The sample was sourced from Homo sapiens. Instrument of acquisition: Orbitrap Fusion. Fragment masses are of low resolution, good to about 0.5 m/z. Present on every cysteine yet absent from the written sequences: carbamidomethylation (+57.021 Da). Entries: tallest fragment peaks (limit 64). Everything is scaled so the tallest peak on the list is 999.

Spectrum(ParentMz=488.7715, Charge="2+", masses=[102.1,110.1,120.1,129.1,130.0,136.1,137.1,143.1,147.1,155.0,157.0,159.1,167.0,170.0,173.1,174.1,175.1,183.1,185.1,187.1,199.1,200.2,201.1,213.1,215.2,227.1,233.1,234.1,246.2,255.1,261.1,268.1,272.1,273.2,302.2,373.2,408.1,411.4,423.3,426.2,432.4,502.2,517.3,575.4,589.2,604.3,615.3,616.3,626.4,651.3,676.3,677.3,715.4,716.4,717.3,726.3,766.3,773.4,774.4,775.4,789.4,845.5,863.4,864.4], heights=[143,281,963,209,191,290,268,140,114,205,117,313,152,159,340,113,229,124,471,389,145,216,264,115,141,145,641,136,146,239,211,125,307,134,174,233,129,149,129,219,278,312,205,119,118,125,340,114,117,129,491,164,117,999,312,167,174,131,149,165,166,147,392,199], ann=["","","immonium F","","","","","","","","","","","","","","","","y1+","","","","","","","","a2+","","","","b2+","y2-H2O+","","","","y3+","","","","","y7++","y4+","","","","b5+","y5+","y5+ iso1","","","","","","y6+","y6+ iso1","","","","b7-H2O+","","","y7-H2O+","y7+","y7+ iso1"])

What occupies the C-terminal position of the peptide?
It is arginine (R).

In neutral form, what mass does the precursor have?
975.528 Da, found by subtracting 1.00728 from the m/z and multiplying the difference by 2.

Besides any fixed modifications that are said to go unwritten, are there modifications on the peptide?
Reportable modification: yes; a heavy SILAC label on R8.

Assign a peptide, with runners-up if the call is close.
IFTIESTR(+10)
ID confidence: 0.99

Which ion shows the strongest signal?
For m/z 716.4, the assignment is y6+: the last 6 residues (TIESTR), charge 1+.

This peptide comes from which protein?
Cytoplasmic dynein 1 heavy chain 1 (DYNC1H1, Q14204), residues 717 to 724.

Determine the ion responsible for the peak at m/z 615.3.
The ion at m/z 615.3 is y5+, corresponding to the last 5 residues (IESTR), charge 1+.

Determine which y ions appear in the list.
y1, y3, y4, y5, y6 and y7.